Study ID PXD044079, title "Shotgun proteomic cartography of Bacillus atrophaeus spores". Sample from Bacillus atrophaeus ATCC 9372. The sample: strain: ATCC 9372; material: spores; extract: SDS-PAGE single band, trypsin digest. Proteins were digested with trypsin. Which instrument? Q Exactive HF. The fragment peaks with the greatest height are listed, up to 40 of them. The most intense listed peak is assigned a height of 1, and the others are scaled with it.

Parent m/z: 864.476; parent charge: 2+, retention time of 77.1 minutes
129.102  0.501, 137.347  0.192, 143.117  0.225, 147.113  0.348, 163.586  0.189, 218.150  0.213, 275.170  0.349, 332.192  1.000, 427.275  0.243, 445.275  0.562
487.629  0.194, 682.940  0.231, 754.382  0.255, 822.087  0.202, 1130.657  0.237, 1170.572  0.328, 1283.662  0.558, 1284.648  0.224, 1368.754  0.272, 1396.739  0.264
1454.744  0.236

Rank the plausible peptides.
* AVSNPERPFTAIIGGAK: high, 99%

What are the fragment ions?
332.192	y4
445.275	y5
1283.662	b12
129.102	y1-H2O
275.170	y3
147.113	y1
1170.572	b11
1368.754	a13
1396.739	b13
754.382	b7
1130.657	y11
143.117	a2
218.150	y2